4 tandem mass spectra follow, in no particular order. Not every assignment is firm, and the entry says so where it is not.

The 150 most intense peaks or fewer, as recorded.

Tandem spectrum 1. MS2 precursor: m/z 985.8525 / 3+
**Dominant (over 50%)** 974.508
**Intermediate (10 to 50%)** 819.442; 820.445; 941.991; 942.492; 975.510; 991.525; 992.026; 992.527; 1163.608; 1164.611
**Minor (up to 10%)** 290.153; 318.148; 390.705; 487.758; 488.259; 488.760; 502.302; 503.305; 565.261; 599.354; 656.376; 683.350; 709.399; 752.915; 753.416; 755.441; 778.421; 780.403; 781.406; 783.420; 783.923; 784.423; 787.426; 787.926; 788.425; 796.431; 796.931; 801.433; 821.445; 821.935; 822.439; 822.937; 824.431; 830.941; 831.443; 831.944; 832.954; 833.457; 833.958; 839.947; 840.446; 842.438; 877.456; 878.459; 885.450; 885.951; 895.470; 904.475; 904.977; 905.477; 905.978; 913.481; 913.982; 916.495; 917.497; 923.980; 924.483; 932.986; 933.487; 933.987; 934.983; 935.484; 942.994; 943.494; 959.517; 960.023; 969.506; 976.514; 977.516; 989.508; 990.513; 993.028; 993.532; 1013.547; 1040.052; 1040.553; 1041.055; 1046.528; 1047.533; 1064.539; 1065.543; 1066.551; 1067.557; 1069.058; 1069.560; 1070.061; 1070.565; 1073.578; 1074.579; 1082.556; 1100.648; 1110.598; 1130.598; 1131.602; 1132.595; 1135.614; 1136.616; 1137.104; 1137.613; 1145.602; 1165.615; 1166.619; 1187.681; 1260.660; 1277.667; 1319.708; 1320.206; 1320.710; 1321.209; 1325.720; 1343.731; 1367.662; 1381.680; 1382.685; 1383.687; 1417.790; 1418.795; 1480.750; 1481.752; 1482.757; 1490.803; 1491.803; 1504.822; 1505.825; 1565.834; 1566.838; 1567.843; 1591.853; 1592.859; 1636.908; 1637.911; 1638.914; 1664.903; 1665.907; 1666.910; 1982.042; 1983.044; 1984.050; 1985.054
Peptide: M(+15.99)GLPPPPIPPPPPLSSSFGVPPPPPGIHY (90%)
Fragment assignments:
* 290.153 = a3
* 318.148 = b3
* 390.705 = y7(2+)
* 487.758 = y9(2+)
* 488.259 = y9(2+) M+1
* 488.760 = y9(2+) M+2
* 502.302 = int PPPPI
* 503.305 = int PPPPI M+1
* 599.354 = int PPPPIP
* 683.350 = y6
* 755.441 = b8-CH4SO
* 780.403 = y7
* 781.406 = y7 M+1
* 801.433 = b8-H2O
* 819.442 = b8
* 820.445 = b8 M+1
* 821.445 = b8 M+2
* 877.456 = y8
* 878.459 = y8 M+1
* 916.495 = b9
* 917.497 = b9 M+1
* 974.508 = y9
* 975.510 = y9 M+1
* 976.514 = y9 M+2
* 977.516 = y9 M+3
* 1013.547 = b10
* 1069.058 = y21(2+)
* 1069.560 = y21(2+) M+1
* 1070.061 = y21(2+) M+2
* 1070.565 = y21(2+) M+3
* 1073.578 = y10
* 1074.579 = y10 M+1
* 1110.598 = b11
* 1130.598 = y11
* 1131.602 = y11 M+1
* 1132.595 = y11 M+2
* 1277.667 = y12
* 1319.708 = y26(2+)
* 1320.206 = y26(2+) M+1
* 1320.710 = y26(2+) M+2
* 1321.209 = y26(2+) M+3
* 1417.790 = b14
* 1418.795 = b14 M+1
* 1504.822 = b15
* 1505.825 = b15 M+1
* 1591.853 = b16
* 1592.859 = b16 M+1
* 1982.042 = b20
* 1983.044 = b20 M+1
* 1984.050 = b20 M+2
* 1985.054 = b20 M+3

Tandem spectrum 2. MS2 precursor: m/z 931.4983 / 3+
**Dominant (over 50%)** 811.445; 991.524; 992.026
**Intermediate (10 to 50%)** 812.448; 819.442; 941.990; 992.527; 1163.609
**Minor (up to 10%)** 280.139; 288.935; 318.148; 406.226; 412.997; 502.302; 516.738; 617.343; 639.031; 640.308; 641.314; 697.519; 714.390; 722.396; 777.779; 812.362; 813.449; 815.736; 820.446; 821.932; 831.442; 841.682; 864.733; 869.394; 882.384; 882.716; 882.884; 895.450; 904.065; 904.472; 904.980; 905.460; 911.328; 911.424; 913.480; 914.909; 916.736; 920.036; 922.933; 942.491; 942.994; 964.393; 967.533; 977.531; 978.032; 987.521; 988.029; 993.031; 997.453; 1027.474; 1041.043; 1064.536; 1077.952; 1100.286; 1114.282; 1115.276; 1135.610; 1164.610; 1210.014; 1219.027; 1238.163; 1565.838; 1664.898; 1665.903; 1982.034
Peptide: M(+15.99)GLPPPPIPPPPPLSSSFGVPPPPPGIH (60%) / another sequence or form (40%)
Fragment assignments:
* 318.148 = b3
* 406.226 = y8(2+)
* 502.302 = int PPPPI
* 617.343 = y6
* 714.390 = y7
* 811.445 = y8
* 812.448 = y8 M+1
* 813.449 = y8 M+2
* 819.442 = b8
* 820.446 = b8 M+1
* 967.533 = y10
* 987.521 = y20(2+)
* 988.029 = y20(2+) M+1
* 1238.163 = y25(2+)
* 1664.898 = y17-H2O
* 1665.903 = y17-H2O M+1
* 1982.034 = b20

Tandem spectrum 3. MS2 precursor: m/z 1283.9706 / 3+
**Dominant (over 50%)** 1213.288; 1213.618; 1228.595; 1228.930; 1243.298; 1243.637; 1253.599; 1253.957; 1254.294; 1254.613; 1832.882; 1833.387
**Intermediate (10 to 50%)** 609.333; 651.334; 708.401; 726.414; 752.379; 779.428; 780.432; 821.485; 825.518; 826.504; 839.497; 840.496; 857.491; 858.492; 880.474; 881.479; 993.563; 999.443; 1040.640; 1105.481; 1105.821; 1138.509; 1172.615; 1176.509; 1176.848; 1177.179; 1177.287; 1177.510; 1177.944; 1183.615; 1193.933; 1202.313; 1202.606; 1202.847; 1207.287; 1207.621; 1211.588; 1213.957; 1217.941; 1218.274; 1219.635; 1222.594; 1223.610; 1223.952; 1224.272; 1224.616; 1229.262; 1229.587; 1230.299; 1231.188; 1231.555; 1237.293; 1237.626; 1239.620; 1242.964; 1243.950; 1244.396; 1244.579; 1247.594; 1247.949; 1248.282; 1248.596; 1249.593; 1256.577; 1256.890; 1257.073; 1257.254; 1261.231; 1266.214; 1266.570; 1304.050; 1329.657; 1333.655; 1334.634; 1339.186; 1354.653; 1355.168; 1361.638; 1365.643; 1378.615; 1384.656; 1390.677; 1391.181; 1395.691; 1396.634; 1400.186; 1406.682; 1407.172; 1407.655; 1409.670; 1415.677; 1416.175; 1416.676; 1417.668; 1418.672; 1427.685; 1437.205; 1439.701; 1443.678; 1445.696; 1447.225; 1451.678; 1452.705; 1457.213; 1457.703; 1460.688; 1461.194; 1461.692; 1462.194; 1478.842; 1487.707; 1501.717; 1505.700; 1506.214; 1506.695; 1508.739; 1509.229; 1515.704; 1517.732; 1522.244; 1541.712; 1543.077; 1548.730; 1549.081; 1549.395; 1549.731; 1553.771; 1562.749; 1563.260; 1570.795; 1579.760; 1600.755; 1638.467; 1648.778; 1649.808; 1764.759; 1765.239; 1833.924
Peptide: NLDLDSIIAEVQNQYEM(+15.99)IAHKSKAESEELYHSK with an M+1 precursor (30%) / another sequence or form (70%)
Fragment assignments:
* 1183.615 = b11
* 1333.655 = y22(2+)
* 1407.655 = y12
* 1517.732 = y13-H2O
* 1553.771 = b14
* 1649.808 = b29-NH3(2+)

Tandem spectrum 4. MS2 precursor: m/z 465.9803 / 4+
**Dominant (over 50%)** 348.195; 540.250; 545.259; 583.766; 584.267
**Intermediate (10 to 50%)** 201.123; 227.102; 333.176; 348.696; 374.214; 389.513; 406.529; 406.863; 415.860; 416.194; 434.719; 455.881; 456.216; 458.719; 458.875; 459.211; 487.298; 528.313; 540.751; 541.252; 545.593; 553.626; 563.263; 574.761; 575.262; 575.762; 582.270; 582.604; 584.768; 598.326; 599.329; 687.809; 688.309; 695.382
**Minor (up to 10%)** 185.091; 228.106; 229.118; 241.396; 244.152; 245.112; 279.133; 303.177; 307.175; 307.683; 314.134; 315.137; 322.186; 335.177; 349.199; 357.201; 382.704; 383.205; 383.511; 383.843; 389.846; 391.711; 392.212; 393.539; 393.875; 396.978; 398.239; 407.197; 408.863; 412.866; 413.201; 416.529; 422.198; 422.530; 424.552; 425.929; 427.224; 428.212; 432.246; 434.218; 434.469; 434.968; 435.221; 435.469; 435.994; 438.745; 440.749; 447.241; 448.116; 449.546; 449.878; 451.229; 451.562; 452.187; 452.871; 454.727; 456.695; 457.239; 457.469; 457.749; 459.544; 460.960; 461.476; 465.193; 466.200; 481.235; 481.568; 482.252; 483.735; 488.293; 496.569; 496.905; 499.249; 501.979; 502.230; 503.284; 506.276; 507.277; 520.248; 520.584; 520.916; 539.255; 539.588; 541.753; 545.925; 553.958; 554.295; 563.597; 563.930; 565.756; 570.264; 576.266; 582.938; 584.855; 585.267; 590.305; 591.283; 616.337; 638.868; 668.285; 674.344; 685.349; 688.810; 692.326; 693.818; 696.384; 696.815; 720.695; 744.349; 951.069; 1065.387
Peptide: no confident match

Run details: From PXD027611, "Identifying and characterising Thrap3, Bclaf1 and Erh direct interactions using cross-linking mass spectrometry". The sample is from Mus musculus. Experimental condition: strain: mouse embryonic stem cells; material: nuclear extract; treatment: DSSO cross-linking; extract: anti-ARID1A immunoprecipitation, high-pH reversed-phase fractionated. The enzyme used for digestion was trypsin. Spectra were recorded on Orbitrap Fusion Lumos using CID fragmentation.